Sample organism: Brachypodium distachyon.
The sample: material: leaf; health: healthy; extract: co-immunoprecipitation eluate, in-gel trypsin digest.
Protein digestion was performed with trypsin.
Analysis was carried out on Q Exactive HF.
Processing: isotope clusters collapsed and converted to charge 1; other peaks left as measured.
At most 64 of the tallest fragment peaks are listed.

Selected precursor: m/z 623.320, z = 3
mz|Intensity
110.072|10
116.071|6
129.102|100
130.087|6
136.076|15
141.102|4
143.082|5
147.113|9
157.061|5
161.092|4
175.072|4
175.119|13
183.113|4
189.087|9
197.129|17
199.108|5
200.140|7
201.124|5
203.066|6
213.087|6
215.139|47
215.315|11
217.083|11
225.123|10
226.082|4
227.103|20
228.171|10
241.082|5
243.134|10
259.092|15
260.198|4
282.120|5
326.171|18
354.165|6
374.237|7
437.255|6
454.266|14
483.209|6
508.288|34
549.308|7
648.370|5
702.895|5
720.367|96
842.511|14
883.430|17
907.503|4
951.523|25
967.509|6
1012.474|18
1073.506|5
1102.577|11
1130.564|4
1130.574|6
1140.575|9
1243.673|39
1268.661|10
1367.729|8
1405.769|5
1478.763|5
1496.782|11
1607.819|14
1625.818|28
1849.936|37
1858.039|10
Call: ELEEVKKEYPDAYVR, 99%
PTMs: none; Theoretical neutral mass: 1866.9363 Da; Bond coverage: 11 of 14; Observed mass: 1866.938 Da; Residues whose order the peaks leave open: E1-L2, P10-D11, Y13-V14
Interpreted peaks: 136.076 = Imm-Y, 175.119 = y1, 213.087 = internal PD, 215.139 = a2, 225.123 = b2-H2O, 228.171 = internal VK, 241.082 = internal EE-H2O, 243.134 = b2, 259.092 = internal EE, 354.165 = b3-H2O, 437.255 = y3, 483.209 = b4-H2O, 508.288 = y4, 549.308 = internal KKEY, 720.367 = y6, 883.430 = y7, 967.509 = b8-H2O, 1012.474 = y8, 1130.574 = b9-H2O, 1140.575 = y9, 1268.661 = y10, 1367.729 = y11, 1478.763 = y12-H2O, 1496.782 = y12, 1607.819 = y13-H2O, 1625.818 = y13